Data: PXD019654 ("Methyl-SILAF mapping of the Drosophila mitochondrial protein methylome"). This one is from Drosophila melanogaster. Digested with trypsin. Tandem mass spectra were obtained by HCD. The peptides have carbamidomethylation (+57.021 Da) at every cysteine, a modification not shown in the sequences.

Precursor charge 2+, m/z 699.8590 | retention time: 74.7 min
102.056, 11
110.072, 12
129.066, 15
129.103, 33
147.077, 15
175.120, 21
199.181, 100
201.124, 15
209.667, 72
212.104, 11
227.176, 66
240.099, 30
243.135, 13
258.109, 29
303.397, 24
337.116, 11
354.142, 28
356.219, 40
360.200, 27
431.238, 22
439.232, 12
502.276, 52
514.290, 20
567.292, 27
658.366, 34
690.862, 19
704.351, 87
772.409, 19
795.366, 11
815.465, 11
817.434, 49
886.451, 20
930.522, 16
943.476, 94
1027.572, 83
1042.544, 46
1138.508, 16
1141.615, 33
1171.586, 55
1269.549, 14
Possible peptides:
1. EQNPLLHQYTR [90%]
Modified residues: none; Chemical formula: C61H95N19O19; Monoisotopic mass: 1397.7052 Da; Precursor error: -1.2 ppm; Matched intensity: 57%; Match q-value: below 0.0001; Protein: FI04487p (Kyat, Q8SXC2); Residues: 89-99; Species: Drosophila melanogaster; Precursor neutral mass: 1397.703 Da
Ion assignments: y1 (175.120), y3 (439.232), y4 (567.292), y5 (704.351), y6 (817.434), y7 (930.522), y8 (1027.572), y8++ (514.290), y9 (1141.615), b2 (258.109), b2-H2O (240.099), b3-H2O (354.142), b8-NH3 (943.476), a1 (102.056), parent-H2O++ (690.862), internal-LL-CO (199.181), internal-NP (212.104), internal-LL (227.176), H immonium (110.072)